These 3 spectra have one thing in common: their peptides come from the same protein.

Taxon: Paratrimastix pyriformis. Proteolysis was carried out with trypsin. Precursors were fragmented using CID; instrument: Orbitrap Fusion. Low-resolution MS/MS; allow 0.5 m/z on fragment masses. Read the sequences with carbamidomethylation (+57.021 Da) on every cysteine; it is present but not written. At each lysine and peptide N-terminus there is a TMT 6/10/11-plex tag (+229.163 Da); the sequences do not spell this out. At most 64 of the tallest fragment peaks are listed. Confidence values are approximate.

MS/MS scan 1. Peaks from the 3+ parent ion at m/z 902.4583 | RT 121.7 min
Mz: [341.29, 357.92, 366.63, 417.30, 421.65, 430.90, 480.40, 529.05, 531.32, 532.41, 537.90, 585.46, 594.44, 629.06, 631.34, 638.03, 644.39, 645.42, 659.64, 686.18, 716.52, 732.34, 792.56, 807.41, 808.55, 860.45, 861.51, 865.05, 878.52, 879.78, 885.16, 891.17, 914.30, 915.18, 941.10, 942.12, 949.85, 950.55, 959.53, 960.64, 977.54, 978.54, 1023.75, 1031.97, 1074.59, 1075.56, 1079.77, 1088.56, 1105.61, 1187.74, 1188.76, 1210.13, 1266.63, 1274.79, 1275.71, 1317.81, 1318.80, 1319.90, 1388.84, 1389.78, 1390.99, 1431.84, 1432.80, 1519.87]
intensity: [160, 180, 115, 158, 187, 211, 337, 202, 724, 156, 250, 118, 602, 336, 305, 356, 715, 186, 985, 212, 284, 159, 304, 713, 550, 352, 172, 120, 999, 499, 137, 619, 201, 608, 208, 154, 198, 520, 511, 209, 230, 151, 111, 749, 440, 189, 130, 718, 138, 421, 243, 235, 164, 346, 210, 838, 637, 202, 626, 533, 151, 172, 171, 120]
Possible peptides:
- DASQTQVDLSNPDQVAYLNELR (99%)
Fragment assignments: y(7) (878.52) | y(11)++ (659.64) | y(11) (1317.81) | b(17)++ (1031.97) | y(4) (531.32) | y(5) (644.39) | y(6) (807.41) | y(11) iso1 (1318.80) | b(11) (1388.84) | b(11) iso1 (1389.78) | b(7) (959.53) | b(8) (1074.59) | b(9) (1187.74) | b(6) (860.45) | b(10) (1274.79) | b(4) (631.34) | y(12)++ (716.52) | b(8)++ (537.90) | b(9) iso1 (1188.76) | y(8) (977.54) | b(6)++ or y(7)-H2O++ (430.90) | b(10) iso1 (1275.71) | b(7) iso1 (960.64) | b(16)-H2O++ (941.10) | b(8) iso1 (1075.56) | y(5) iso1 (645.42) | y(12) (1431.84) | y(12) iso1 (1432.80) | b(21)++ (1266.63) | b(5) (732.34) | y(3) (417.30) | y(4) iso1 (532.41) | y(8) iso1 (978.54) | y(9) (1105.61) | b(14)++ or y(15)-H2O++ (865.05)

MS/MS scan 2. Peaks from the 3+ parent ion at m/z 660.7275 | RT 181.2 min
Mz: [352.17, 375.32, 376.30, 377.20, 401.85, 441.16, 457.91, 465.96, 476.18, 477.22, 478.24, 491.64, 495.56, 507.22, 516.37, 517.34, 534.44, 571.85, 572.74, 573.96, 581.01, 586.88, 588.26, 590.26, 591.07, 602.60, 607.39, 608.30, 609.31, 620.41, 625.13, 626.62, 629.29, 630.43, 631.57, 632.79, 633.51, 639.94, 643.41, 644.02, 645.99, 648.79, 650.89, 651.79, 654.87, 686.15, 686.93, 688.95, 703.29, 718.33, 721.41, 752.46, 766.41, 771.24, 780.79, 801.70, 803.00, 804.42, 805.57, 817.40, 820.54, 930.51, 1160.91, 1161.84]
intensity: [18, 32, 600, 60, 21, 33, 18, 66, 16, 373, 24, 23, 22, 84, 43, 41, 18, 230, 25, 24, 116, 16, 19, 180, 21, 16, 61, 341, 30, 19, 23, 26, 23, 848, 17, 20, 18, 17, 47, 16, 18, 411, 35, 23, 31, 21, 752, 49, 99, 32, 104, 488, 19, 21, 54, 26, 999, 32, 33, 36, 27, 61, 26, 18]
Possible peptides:
- FMVPLLTEVLMTK (99%)
Fragment assignments: b(9)++ (630.43) | b(10)++ (686.93) | y(1) (376.30) | b(11)++ (752.46) | y(2) (477.22) | y(3) (608.30) | b(8)-H2O++ (571.85) | y(3)-H2O or b(3)-NH3 (590.26) | b(8)++ (581.01) | y(4) (721.41) | y(4)-H2O (703.29) | b(7)-H2O++ (507.22) | b(3) (607.39) | b(6) (930.51) | b(7)++ (516.37) | b(5) (817.40) | y(3) iso1 (609.31) | y(5) (820.54) | y(2) iso1 (478.24)

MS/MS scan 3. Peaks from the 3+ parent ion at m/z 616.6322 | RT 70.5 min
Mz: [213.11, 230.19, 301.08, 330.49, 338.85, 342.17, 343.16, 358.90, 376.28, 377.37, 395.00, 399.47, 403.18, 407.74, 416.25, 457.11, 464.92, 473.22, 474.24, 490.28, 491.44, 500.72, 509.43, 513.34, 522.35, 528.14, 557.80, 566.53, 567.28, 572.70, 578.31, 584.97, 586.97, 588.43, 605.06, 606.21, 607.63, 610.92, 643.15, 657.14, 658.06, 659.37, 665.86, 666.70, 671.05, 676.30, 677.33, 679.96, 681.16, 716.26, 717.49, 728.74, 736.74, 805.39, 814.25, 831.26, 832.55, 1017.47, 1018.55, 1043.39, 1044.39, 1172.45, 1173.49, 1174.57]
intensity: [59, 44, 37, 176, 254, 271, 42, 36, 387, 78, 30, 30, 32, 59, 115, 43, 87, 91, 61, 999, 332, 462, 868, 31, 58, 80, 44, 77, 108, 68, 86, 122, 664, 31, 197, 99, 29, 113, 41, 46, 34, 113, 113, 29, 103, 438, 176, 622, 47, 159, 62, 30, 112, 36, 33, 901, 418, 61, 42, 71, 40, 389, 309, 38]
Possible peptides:
- DENQDPDEWNK (99%)
Fragment assignments: y(2) (490.28) | b(5) (831.26) | y(6)++ (509.43) | b(8)++ (586.97) | b(9)++ (679.96) | y(3) (676.30) | b(8) (1172.45) | y(1) (376.28) | y(2) iso1 (491.44) | b(8) iso1 (1173.49) | y(3)++ (338.85) | y(3) iso1 (677.33) | b(4) (716.26) | b(5)++ (416.25) | y(3)-NH3 (659.37) | prec-H2O+++ (610.92) | b(10)++ (736.74) | y(2)-NH3 (473.22) | b(6)++ (464.92) | y(1) iso1 (377.37) | b(7) (1043.39) | y(6) (1017.47) | b(7)++ (522.35) | y(7)-H2O++ (557.80) | y(6) iso1 (1018.55) | b(7) iso1 (1044.39) | y(4) (805.39) | b(5)-NH3 (814.25) | y(4)++ (403.18) | b(7)-H2O++ (513.34)

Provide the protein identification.
Importin subunit beta-1 (PAPYR_1451, A0ABQ8USY4).

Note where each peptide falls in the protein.
FMVPLLTEVLMTK (322-334), DENQDPDEWNK (335-345), DASQTQVDLSNPDQVAYLNELR (731-752).

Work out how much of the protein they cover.
Coverage: 46 of 856 residues, 5%.